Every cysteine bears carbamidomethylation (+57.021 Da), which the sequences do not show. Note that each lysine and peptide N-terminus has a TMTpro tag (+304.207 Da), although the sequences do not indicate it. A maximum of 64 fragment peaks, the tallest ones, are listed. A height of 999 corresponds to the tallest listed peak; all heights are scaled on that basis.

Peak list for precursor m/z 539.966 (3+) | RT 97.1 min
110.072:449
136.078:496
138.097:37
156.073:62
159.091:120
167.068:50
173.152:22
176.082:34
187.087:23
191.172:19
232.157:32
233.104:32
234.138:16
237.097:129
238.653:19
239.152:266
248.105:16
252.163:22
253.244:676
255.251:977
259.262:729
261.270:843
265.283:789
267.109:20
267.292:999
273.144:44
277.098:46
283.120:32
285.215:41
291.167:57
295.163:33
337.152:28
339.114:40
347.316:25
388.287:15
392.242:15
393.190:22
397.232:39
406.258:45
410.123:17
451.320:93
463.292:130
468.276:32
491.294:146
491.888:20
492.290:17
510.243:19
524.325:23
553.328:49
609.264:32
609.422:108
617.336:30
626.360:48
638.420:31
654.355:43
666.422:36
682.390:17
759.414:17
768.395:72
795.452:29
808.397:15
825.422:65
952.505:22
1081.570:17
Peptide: WYNGIDNK
Match probability: 90%
Also possible: none close
Molecular formula: C62[13C]14H114N14[15N]4O20
Backbone bonds with an ion: 5 of 7
Source protein: Aspartate aminotransferase (Got1, G3GZZ0)
Residues: 123-130
Species: Cricetulus griseus
Neutral mass: 1616.876 Da
Assigned peaks: 136.078 [immonium Y], 159.091 [immonium W], 451.320 [y1], 491.294 [b1], 626.360 [a2], 654.355 [b2], 768.395 [b3], 808.397 [b4-NH3], 825.422 [b4]

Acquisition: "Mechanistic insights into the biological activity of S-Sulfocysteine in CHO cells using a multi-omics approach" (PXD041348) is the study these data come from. organism=Cricetulus griseus. Experimental condition: run type: fraction series; strain: CHO-K1 GS; material: cells; extract: tryptic peptides, high pH reversed-phase fraction; fraction: fraction 3. The enzyme used for digestion was trypsin. Source instrument: timsTOF Pro.